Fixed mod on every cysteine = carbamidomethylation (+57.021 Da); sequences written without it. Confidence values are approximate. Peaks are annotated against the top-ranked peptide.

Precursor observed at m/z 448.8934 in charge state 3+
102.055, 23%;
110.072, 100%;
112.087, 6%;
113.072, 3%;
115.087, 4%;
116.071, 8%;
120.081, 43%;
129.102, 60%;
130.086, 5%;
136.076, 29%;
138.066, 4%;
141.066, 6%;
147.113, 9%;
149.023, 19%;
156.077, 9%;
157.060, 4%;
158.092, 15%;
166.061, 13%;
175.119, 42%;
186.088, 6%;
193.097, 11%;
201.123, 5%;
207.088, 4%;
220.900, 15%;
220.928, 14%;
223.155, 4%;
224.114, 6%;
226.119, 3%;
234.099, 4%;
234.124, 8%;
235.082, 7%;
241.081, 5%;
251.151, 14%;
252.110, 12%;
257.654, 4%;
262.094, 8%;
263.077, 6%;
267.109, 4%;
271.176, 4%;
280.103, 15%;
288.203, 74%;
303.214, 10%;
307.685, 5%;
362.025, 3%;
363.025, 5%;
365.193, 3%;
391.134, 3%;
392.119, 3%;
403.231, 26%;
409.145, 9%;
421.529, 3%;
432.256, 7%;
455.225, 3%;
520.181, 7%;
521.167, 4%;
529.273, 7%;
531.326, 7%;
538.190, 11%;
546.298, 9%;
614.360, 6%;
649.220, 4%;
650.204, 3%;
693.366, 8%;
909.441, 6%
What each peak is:
m/z 175.119: y(1) +R
m/z 303.214: y(2) +K
m/z 432.256: y(3) +E
m/z 546.298: y(4) +N
m/z 693.366: y(5) +F
m/z 909.441: y(7) +SE
m/z 455.225: y(7)++
m/z 251.151: b(2) +IH
m/z 365.193: b(3) +N
m/z 158.092: y(1)-NH3
m/z 529.273: y(4)-NH3
m/z 223.155: a(2)
m/z 102.055: Imm-E
m/z 110.072: Imm-H
m/z 112.087: Imm-R-NH3
m/z 120.081: Imm-F
Match: IHNASEFNEKR
Estimated probability: 99%
Modifications: none
Molecular formula: C57H89N19O19
Calculated mass: 1343.6582 Da
Protein: Protein phosphatase PPM8, putative (PF3D7_1135100, Q8II13)

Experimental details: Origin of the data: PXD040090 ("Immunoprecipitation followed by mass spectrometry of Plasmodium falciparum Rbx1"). Organism(s): Plasmodium falciparum 3D7. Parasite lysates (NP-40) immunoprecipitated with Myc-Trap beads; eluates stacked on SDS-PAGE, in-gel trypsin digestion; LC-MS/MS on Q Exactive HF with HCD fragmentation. Cleaved with trypsin. Fragmentation by HCD; spectra measured on Q Exactive HF.